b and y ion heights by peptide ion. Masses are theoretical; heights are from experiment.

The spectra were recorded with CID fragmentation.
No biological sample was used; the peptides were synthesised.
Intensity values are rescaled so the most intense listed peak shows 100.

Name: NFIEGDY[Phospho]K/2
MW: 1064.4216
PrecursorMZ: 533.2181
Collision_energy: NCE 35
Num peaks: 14
262.119 26 b2
375.203 43 b3
390.142 13 y2
402.662 8 y6++
476.197 13 y7++
504.245 14 b4
505.169 11 y3
561.267 1 b5
562.191 33 y4
676.294 9 b6
691.233 54 y5
804.318 100 y6
919.323 7 b7
951.386 1 y7

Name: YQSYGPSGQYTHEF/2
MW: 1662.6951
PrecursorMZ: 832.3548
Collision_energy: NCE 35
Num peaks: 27
292.129 24 b2
295.129 4 y2
379.161 9 b3
432.188 8 y3
484.709 1 y8++
533.235 12 y4
542.225 2 b4
561.746 14 y10++
599.246 9 b5
643.278 14 y11++
685.294 13 b12++
686.794 18 y12++
696.299 23 y5
749.815 76 b13++
750.823 37 y13++
783.331 15 b7
824.357 17 y6
840.352 2 b8
881.379 25 y7
968.411 15 y8
1065.464 58 y9
1122.485 88 y10
1131.474 5 b10
1232.522 4 b11
1285.548 30 y11
1369.581 7 b12
1372.580 100 y12

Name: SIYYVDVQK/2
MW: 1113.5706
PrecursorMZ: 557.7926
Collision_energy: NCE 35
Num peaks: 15
201.123 23 b2
275.171 2 y2
364.187 21 b3
374.240 5 y3
457.735 100 y7++
489.267 26 y4
514.277 1 y8++
527.250 11 b4
588.335 49 y5
626.318 9 b5
741.345 3 b6
751.398 66 y6
840.414 2 b7
914.462 50 y7
968.472 4 b8

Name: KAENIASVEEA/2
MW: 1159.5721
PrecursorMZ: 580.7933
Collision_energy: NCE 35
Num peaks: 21
200.139 1 b2
219.098 7 y2
314.177 1 b6++
329.182 3 b3
348.140 15 y3
407.227 2 b8++
443.225 4 b4
447.209 11 y4
471.748 20 b9++
534.241 21 y5
536.269 100 b10++
556.309 33 b5
605.278 17 y6
627.346 36 b6
714.378 19 b7
718.362 3 y7
813.446 52 b8
832.405 3 y8
942.489 52 b9
961.447 1 y9
1071.532 2 b10

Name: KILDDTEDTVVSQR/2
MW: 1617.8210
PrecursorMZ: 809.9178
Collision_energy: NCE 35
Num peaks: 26
242.186 5 b2
303.178 3 y2
355.270 9 b3
390.210 45 y3
470.297 36 b4
489.278 36 y4
585.324 26 b5
588.346 16 y5
658.833 1 b12++
686.372 4 b6
689.394 92 y6
745.870 13 y13++
804.421 15 y7
815.415 1 b7
930.441 50 b8
933.464 33 y8
1031.489 8 b9
1034.511 83 y9
1130.558 18 b10
1149.538 100 y10
1229.626 32 b11
1264.565 64 y11
1316.658 4 b12
1377.649 91 y12
1444.717 5 b13
1490.733 20 y13

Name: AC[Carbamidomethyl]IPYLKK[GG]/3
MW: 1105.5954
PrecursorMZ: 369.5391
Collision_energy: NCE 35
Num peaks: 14
232.075 29 b2
261.156 4 y1
333.203 2 y4++
345.159 8 b3
381.729 49 y5++
389.251 5 y2
423.731 1 b7++
438.271 100 y6++
442.212 3 b4
502.335 6 y3
518.286 5 y7++
605.275 2 b5
665.398 3 y4
762.451 6 y5

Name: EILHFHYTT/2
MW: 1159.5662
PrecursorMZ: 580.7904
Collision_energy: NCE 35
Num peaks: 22
221.113 18 y2
243.134 15 b2
261.121 3 y4++
320.676 4 b5++
334.656 10 y5++
356.218 5 b3
384.177 8 y3
389.206 8 b6++
403.185 7 y6++
459.727 32 y7++
470.737 34 b7++
493.277 16 b4
516.269 15 y8++
521.235 100 y4
640.345 11 b5
668.304 23 y5
777.404 36 b6
805.363 25 y6
918.447 18 y7
940.468 32 b7
1031.531 3 y8
1041.515 4 b8

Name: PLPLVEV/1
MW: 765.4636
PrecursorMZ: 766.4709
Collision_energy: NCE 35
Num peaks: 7
308.197 3 b3
346.197 4 y3
421.281 18 b4
520.349 54 b5
556.334 100 y5
649.392 51 b6
669.418 2 y6

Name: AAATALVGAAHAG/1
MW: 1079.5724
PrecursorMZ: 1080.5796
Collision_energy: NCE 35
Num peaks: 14
355.172 1 y4
426.210 2 y5
483.231 10 y6
582.299 6 y7
598.356 1 b7
655.377 7 b8
695.383 3 y8
726.414 9 b9
766.421 3 y9
797.452 16 b10
867.468 4 y10
934.510 69 b11
938.505 3 y11
1005.548 100 b12

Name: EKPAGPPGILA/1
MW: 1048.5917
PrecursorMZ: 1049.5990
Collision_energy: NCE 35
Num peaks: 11
355.198 2 b3
470.297 4 y5
567.350 56 y6
580.309 2 b6
624.372 21 y7
695.409 2 y8
734.383 3 b8
792.461 100 y9
847.467 25 b9
920.556 11 y10
960.551 52 b10

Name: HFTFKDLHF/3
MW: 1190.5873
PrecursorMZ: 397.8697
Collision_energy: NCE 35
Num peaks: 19
166.086 36 y1
266.132 1 y4++
267.129 1 b4++
285.135 22 b2
303.145 7 y2
330.179 6 y5++
331.176 3 b5++
386.182 25 b3
388.690 46 b6++
416.229 11 y3
445.232 6 b7++
454.237 5 y7++
513.761 100 b8++
527.771 9 y8++
531.256 23 y4
533.251 11 b4
659.351 3 y5
661.346 1 b5
889.457 3 b7

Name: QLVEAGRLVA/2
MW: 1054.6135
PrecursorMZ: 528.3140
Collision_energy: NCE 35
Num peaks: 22
189.123 6 y2
242.150 21 b2
258.169 4 y5++
302.207 3 y3
341.218 12 b3
358.208 3 y7++
377.714 6 b7++
407.743 7 y8++
434.256 19 b8++
458.309 7 y4
464.285 12 y9++
470.261 10 b4
483.790 100 b9++
515.330 31 y5
541.298 8 b5
586.367 18 y6
598.320 8 b6
715.410 28 y7
754.421 2 b7
814.478 38 y8
867.505 9 b8
927.562 43 y9